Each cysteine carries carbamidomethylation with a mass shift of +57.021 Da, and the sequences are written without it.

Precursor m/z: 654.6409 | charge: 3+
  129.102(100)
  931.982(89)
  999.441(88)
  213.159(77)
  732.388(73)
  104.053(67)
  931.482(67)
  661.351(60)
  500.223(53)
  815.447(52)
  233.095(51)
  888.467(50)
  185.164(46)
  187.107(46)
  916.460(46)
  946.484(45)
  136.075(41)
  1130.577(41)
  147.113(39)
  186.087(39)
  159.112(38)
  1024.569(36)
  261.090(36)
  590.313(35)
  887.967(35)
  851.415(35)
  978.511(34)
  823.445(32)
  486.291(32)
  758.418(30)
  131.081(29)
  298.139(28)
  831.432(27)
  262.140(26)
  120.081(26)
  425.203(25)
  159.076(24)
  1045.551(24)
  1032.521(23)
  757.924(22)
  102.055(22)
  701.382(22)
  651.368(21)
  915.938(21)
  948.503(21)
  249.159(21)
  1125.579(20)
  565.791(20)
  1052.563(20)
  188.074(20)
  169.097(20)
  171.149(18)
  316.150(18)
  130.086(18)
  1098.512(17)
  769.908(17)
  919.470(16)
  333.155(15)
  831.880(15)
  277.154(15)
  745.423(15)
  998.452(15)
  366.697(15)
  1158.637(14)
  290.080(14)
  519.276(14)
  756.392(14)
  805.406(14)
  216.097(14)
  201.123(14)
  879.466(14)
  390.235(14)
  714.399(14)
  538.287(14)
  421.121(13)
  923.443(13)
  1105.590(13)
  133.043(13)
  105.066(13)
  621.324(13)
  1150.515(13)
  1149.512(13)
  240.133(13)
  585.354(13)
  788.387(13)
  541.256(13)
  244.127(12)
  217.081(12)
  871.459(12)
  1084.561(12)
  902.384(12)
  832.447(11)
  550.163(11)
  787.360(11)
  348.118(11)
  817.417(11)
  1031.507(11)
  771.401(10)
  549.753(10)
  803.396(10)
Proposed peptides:
#1 MECEMEKPYILIYDK (prob. 99%)
Molecular formula: C87H136N18O27S3
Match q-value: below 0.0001
Neutral mass: 1960.901 Da
Residues whose order the peaks leave open: M5-K7, P8-I10
Fragment matches:
y1 147.113
y2 262.140
y3 425.203
y4 538.287
y5 651.368
y8 1024.569
y12^2 771.401
y13^2 851.415
y14^2 915.938
b2 261.090
b3 421.121
b4 550.163
y1-H2O 129.102
y1-NH3 130.086
y2-H2O 244.127
a2 233.095
imm(E) 102.055
imm(M) 104.053
imm(C(cam)) 133.043
imm(Y) 136.075
Probably mixed in: VSEMIDKLVDVAAAEKDK (3+), giving b2 187.107, b3 316.150, y3 390.235, y4 519.276, y5 590.313, y6 661.351, y7 732.388, b7 803.396, y9 946.484, y10 1045.551, b10 1130.577, y11 1158.637

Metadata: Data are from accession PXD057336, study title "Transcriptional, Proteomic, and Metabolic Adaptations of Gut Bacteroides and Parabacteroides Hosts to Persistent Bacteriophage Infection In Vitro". The protein sample was treated with trypsin for digestion. Run on Orbitrap Exploris 480, fragmented with HCD.